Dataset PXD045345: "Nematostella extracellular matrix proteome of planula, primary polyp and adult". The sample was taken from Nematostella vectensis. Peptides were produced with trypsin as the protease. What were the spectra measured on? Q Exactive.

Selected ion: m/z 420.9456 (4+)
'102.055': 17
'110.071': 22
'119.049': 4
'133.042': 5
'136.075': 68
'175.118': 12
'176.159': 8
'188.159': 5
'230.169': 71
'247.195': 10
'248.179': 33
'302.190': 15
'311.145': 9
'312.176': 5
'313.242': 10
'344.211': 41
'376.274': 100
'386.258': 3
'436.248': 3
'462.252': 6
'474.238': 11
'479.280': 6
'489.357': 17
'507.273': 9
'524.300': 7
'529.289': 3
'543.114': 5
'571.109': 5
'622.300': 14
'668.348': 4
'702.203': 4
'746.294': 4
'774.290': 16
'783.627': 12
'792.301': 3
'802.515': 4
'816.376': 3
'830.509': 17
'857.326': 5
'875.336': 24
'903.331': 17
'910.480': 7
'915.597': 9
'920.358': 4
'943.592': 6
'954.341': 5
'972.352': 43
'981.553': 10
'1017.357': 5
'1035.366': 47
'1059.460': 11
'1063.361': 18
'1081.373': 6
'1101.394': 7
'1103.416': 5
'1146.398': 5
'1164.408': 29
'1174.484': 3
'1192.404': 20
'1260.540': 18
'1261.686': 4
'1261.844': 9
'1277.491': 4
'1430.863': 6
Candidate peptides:
1. (+229.16)-NYDNEC(+57.02)ELK(+229.16) with a calcium ion in place of two protons (+37.947 Da); the site is not settled, 0.90
Observed mass: 1679.753 Da
Labelled peaks: 102.055 is imm E | 133.042 is imm C(cam) | 136.075 is imm Y | 230.169 is tag ion | 344.211 is b1 | 376.274 is y1 | 479.280 is a2 | 489.357 is y2 | 507.273 is b2 | 571.109 is internal NE(+37.95)C(+57.02)E | 622.300 is b3 | 875.336 is a5 | 903.331 is b5 | 1035.366 is a6 | 1059.460 is y6 | 1063.361 is b6 | 1164.408 is a7 | 1174.484 is y7 | 1192.404 is b7